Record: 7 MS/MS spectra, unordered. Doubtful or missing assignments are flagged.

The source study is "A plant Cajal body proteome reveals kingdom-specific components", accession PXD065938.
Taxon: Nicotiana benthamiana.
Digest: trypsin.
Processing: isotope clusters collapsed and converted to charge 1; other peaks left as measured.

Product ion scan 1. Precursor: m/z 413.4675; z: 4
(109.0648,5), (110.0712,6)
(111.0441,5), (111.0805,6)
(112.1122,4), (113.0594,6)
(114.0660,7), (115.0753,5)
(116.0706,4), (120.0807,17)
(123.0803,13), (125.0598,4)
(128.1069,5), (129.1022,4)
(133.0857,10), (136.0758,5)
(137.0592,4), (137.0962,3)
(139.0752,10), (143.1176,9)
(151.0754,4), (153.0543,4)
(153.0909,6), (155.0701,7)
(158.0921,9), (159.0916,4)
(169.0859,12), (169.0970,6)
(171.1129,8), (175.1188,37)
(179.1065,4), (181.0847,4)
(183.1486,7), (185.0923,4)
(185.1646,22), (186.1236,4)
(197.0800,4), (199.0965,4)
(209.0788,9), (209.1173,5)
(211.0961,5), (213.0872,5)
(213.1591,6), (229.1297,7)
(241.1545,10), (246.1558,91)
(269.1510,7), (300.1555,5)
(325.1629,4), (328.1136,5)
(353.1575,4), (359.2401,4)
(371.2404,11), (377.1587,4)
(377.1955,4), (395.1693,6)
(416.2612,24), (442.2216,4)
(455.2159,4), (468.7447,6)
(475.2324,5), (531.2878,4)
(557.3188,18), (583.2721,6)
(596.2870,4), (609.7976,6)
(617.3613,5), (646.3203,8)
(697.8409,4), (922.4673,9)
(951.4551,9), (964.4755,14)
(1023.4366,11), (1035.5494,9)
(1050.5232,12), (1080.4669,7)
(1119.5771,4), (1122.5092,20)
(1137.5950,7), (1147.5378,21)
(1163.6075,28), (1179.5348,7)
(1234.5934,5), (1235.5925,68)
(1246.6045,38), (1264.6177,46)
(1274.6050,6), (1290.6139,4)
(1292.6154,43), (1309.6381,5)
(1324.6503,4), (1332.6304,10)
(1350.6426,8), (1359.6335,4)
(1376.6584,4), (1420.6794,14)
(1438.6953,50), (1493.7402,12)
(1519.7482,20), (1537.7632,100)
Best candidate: no confident match

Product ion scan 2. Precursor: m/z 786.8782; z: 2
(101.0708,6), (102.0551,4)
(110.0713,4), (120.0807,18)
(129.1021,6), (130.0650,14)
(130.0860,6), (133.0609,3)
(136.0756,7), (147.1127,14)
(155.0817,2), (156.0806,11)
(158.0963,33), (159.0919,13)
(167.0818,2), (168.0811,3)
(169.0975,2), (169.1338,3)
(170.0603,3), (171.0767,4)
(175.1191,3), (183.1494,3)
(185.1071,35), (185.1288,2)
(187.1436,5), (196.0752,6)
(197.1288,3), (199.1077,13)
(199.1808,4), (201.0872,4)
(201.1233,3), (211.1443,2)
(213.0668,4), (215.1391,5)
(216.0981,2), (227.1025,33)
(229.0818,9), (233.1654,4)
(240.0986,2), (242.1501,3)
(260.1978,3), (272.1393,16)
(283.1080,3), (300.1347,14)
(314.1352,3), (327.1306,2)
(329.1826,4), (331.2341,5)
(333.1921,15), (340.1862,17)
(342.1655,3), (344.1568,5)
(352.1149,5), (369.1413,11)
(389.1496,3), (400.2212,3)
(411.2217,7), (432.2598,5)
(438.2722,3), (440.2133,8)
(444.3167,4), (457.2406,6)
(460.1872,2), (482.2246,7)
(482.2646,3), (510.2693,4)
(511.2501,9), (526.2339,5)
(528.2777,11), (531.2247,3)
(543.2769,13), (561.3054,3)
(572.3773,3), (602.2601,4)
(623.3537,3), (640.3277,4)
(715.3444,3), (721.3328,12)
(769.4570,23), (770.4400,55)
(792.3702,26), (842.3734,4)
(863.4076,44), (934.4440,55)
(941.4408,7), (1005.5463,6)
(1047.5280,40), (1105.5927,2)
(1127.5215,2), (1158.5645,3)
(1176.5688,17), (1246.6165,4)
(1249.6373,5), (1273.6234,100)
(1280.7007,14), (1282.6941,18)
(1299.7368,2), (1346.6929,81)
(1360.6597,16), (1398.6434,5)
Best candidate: (+26)-WSPELAAAC(cam)EVWK
Confidence: very likely, 85%
Close rivals: other (long shot, 15%)
Peaks accounted for:
* 147.1127 = y1
* 333.1921 = y2
* 432.2598 = y3
* 561.3054 = y4
* 721.3328 = y5
* 792.3702 = y6
* 863.4076 = y7
* 934.4440 = y8
* 1047.5280 = y9
* 1176.5688 = y10
* 1273.6234 = y11
* 1360.6597 = y12
* 300.1347 = b2
* 526.2339 = b4
* 129.1021 = y1-H2O
* 130.0860 = y1-NH3
* 1158.5645 = y10-H2O
* 185.1071 = a1
* 272.1393 = a2
* 185.1288 = internal LA
* 199.1077 = internal PE-CO
* 227.1025 = internal PE
* 314.1352 = internal SPE
* 340.1862 = internal PEL
* 389.1496 = internal C(cam)EV
* 411.2217 = internal PELA
* 460.1872 = internal AC(cam)EV
* 102.0551 = imm(E)
* 159.0919 = imm(W)

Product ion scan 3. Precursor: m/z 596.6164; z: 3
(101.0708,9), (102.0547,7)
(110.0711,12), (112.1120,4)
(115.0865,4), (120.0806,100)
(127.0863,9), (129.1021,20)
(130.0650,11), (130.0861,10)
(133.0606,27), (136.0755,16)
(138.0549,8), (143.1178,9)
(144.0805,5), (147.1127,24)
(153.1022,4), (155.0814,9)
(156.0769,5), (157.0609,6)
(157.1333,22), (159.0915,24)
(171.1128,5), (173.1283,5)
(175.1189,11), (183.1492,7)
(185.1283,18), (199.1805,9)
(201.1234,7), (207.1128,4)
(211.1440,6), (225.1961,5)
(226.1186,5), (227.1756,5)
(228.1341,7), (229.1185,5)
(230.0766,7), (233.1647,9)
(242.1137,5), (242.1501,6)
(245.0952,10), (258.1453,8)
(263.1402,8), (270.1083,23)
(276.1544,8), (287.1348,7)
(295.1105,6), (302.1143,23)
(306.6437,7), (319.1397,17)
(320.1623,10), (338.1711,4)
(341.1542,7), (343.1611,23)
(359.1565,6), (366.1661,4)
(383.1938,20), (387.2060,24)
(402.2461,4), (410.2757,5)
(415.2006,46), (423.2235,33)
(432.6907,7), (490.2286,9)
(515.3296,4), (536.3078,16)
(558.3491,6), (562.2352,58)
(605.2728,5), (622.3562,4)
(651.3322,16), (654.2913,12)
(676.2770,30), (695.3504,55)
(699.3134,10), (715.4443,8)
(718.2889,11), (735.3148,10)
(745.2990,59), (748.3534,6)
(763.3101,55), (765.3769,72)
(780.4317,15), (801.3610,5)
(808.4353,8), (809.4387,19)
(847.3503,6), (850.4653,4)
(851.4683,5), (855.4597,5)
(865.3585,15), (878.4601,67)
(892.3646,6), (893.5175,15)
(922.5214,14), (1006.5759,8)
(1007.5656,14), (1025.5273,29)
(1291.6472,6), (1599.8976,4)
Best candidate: (ac)-AMGIM(ox)NSFINDIFEK
Confidence: very likely, 90%
Peaks accounted for:
* 147.1127 = y1
* 276.1544 = y2
* 423.2235 = y3
* 536.3078 = y4
* 651.3322 = y5
* 765.3769 = y6
* 383.1938 = y6^2+
* 878.4601 = y7
* 1025.5273 = y8
* 245.0952 = b2
* 302.1143 = b3
* 415.2006 = b4
* 562.2352 = b5
* 676.2770 = b6
* 763.3101 = b7
* 129.1021 = y1-H2O
* 130.0861 = y1-NH3
* 258.1453 = y2-H2O
* 748.3534 = y6-NH3
* 699.3134 = b7-CH4SO
* 745.2990 = b7-H2O
* 892.3646 = b8-H2O
* 387.2060 = a4
* 735.3148 = a7
* 143.1178 = internal GI-CO
* 171.1128 = internal GI
* 201.1234 = internal DI-CO
* 228.1341 = internal IN
* 229.1185 = internal DI
* 230.0766 = internal ND
* 343.1611 = internal IND
* 490.2286 = internal FIND
* 102.0547 = imm(E)
* 120.0806 = imm(F)

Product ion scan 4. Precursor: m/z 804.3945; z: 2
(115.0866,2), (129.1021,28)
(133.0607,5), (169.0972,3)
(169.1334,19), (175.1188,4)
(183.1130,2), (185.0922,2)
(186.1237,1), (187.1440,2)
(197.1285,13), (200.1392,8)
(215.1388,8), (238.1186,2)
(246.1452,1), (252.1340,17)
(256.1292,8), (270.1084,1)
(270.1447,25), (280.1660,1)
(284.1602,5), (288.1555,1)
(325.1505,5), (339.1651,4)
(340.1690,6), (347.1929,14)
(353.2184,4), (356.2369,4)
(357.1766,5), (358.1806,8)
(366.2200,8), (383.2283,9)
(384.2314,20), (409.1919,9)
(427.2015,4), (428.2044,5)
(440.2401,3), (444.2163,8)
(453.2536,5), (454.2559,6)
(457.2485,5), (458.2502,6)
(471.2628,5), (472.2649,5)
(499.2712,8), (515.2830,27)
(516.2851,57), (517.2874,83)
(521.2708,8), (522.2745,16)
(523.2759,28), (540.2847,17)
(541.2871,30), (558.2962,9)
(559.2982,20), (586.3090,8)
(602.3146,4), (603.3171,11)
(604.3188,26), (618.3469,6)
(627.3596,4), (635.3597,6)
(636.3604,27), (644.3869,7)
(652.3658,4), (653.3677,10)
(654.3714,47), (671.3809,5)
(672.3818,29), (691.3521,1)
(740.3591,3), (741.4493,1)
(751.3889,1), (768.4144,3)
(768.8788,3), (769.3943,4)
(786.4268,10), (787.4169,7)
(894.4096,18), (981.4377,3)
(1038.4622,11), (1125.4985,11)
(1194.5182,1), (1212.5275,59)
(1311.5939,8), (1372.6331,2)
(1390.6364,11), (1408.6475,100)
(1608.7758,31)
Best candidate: AKPVSSGSPW(kyn)YGPDR
Confidence: very likely, 85%
Close rivals: other (long shot, 15%)
Peaks accounted for:
* 175.1188 = y1
* 444.2163 = y4
* 894.4096 = y7
* 981.4377 = y8
* 1038.4622 = y9
* 1125.4985 = y10
* 1212.5275 = y11
* 1311.5939 = y12
* 1408.6475 = y13
* 768.8788 = y14^2+
* 200.1392 = b2
* 1194.5182 = y11-H2O
* 1390.6364 = y13-H2O
* 183.1130 = b2-NH3
* 280.1660 = b3-NH3
* 270.1084 = internal GPD
* 284.1602 = internal PVS

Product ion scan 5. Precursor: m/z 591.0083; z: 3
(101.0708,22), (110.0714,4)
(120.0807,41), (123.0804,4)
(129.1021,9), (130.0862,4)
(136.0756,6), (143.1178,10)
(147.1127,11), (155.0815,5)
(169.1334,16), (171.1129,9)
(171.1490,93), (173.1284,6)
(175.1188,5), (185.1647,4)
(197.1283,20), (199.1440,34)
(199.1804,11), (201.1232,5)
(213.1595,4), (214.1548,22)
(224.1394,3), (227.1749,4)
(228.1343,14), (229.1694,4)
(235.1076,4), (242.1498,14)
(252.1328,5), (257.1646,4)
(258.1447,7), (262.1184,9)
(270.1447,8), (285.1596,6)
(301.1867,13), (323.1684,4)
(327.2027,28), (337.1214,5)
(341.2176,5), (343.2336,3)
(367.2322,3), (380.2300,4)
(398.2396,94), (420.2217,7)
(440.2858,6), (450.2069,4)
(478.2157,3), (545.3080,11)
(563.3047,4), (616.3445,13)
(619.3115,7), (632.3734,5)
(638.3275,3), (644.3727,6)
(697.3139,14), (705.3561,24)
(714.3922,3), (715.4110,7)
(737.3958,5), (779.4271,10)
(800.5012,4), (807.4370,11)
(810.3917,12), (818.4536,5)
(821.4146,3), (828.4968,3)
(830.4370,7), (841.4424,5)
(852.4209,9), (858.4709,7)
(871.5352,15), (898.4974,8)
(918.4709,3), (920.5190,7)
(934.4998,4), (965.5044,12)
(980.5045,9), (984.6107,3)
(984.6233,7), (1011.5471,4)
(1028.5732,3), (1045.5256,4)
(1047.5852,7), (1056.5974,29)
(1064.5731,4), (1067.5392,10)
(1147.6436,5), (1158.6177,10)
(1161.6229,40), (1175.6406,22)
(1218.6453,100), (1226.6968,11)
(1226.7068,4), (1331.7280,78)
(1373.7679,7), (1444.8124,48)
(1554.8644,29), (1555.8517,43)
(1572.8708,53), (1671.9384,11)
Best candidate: VVQIIGPVLDVAFPPGK and a sodium ion in place of a proton (+21.982 Da), position not fixed by the fragments
Confidence: very likely, 90%
Peaks accounted for:
* 147.1127 = y1
* 301.1867 = y3
* 398.2396 = y4
* 545.3080 = y5
* 616.3445 = y6
* 715.4110 = y7
* 852.4209 = y8
* 965.5044 = y9
* 1064.5731 = y10
* 1161.6229 = y11
* 1218.6453 = y12
* 1331.7280 = y13
* 1444.8124 = y14
* 1572.8708 = y15
* 1671.9384 = y16
* 199.1440 = b2
* 327.2027 = b3
* 440.2858 = b4
* 1056.5974 = b10
* 1226.7068 = b12
* 1373.7679 = b13
* 129.1021 = y1-H2O
* 130.0862 = y1-NH3
* 380.2300 = y4-H2O
* 714.3922 = y14-NH3^2+
* 1554.8644 = y15-H2O
* 1555.8517 = y15-NH3
* 171.1490 = a2
* 143.1178 = internal IG-CO
* 155.0815 = internal GP
* 169.1334 = internal PV-CO
* 171.1129 = internal IG
* 185.1647 = internal VL-CO
* 197.1283 = internal PV
* 199.1804 = internal II-CO
* 213.1595 = internal VL
* 214.1548 = internal QI-CO
* 227.1749 = internal II
* 228.1343 = internal VQ
* 242.1498 = internal QI
* 252.1328 = internal PPG
* 341.2176 = internal VQI
* 367.2322 = internal IGPV
* 101.0708 = imm(Q)
* 120.0807 = imm(F)

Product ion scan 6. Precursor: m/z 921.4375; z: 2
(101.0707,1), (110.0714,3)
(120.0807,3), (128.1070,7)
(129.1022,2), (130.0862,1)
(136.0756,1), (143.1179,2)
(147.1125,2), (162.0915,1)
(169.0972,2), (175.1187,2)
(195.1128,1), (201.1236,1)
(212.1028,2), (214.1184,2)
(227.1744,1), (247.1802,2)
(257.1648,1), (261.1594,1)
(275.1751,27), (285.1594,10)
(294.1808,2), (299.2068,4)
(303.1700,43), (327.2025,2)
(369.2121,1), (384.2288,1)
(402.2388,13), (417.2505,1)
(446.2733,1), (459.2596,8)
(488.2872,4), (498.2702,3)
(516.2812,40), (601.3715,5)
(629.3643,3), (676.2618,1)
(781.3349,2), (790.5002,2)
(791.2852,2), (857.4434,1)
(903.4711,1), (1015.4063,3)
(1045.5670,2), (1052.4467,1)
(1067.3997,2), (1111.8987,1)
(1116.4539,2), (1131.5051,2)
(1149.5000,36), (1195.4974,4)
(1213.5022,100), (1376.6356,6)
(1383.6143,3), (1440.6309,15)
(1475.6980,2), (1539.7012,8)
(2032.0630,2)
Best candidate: (ac)-IFVGGIPTSM(ox)NEDEFK
Confidence: very likely, 85%
Close rivals: other (long shot, 15%)
Peaks accounted for:
* 147.1125 = y1
* 294.1808 = y2
* 781.3349 = y6
* 1015.4063 = y8
* 1116.4539 = y9
* 1213.5022 = y10
* 1383.6143 = y12
* 1440.6309 = y13
* 1539.7012 = y14
* 303.1700 = b2
* 402.2388 = b3
* 459.2596 = b4
* 516.2812 = b5
* 629.3643 = b6
* 129.1022 = y1-H2O
* 130.0862 = y1-NH3
* 1052.4467 = y9-CH4SO
* 1149.5000 = y10-CH4SO
* 1195.4974 = y10-H2O
* 1376.6356 = y13-CH4SO
* 1475.6980 = y14-CH4SO
* 285.1594 = b2-H2O
* 384.2288 = b3-H2O
* 498.2702 = b5-H2O
* 128.1070 = a1
* 275.1751 = a2
* 488.2872 = a5
* 601.3715 = a6
* 214.1184 = internal VGG
* 327.2025 = internal VGGI
* 369.2121 = internal GIPT
* 676.2618 = internal PTSM(ox)NE
* 120.0807 = imm(F)

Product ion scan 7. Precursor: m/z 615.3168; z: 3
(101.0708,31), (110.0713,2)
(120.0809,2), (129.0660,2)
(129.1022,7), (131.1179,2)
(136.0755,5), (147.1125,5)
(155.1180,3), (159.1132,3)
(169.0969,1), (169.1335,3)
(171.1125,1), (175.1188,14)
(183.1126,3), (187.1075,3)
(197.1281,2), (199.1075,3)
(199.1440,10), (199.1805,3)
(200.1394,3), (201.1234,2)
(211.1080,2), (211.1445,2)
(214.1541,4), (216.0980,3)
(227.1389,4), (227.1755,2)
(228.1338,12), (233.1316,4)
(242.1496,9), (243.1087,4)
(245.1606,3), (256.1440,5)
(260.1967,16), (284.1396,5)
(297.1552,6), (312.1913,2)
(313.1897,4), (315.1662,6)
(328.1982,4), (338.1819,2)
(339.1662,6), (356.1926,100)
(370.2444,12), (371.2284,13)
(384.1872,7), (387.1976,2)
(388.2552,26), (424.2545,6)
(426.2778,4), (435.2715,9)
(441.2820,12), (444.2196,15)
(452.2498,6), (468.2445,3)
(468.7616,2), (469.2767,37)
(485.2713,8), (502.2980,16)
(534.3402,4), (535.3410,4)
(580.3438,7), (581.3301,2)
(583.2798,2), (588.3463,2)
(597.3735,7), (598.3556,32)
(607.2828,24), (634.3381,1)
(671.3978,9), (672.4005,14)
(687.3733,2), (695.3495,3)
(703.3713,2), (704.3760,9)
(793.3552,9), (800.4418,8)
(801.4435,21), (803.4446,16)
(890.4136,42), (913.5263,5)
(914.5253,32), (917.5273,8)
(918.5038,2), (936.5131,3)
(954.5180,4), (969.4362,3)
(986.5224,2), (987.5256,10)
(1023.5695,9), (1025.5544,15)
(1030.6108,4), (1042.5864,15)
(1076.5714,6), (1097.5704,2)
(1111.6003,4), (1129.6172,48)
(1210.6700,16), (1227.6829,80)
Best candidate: (+26)-TVAKPVASSSPWYGPDR
Confidence: long shot, 35%
Close rivals: other (likely, 65%)
Peaks accounted for:
* 175.1188 = y1
* 387.1976 = y3
* 444.2196 = y4
* 607.2828 = y5
* 793.3552 = y6
* 890.4136 = y7
* 227.1389 = b2
* 954.5180 = b10
* 936.5131 = b10-H2O
* 468.7616 = b10-H2O^2+
* 199.1440 = a2
* 136.0755 = imm(Y)